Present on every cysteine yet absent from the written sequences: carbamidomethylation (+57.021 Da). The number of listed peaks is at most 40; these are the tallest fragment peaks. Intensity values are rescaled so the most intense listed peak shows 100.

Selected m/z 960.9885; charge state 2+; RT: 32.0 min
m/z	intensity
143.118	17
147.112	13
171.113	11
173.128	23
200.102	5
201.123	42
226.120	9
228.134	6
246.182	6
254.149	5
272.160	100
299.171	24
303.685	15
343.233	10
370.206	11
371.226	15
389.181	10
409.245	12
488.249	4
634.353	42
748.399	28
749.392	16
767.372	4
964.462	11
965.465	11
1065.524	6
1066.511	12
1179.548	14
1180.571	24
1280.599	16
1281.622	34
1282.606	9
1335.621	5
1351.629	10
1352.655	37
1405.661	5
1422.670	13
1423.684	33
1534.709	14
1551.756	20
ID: SIAVQAATNTTDNPQYVK (confident)
Calculated mass: 1919.9589 Da | Mass error: +1.9 ppm | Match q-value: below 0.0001 | Source protein: Uncharacterized protein (WJ68_12340, A0A118RCC2) | Residues: 61-78 | Observed mass: 1919.962 Da | Order not fixed by the main ion series: S1-I2, T11-D12, P14-Q15
What each peak is: 147.112 [y1], 246.182 [y2], 409.245 [y3], 634.353 [y5], 748.399 [y6], 964.462 [y8], 1065.524 [y9], 1179.548 [y10], 1280.599 [y11], 1351.629 [y12], 1422.670 [y13], 201.123 [b2], 272.160 [b3], 371.226 [b4], 1405.661 [y13-NH3], 767.372 [y14-NH3 2+], 254.149 [b3-H2O], 173.128 [a2], 343.233 [a4], 143.118 [internal AV-CO], 171.113 [internal AV], 200.102 [internal QA], 226.120 [internal PQ], 228.134 [internal VQ], 299.171 [internal AVQ], 370.206 [internal AVQA], 389.181 [internal PQY], 488.249 [internal PQYV], 965.465 [y8 isotope]

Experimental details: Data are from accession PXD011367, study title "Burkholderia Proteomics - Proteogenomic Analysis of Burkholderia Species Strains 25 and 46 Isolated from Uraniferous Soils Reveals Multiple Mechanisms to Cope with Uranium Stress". The sample under study is from Burkholderia sp. H5.7(2011). Experimental condition: strain: SRS-46; genome: SAMN08567954; material: cells; treatment: untreated (no uranium); dose: 0 µM uranium; time: 1 day; medium: 4 M medium with 0.04% yeast extract. Digestion enzyme: trypsin. What were the spectra measured on? Q Exactive.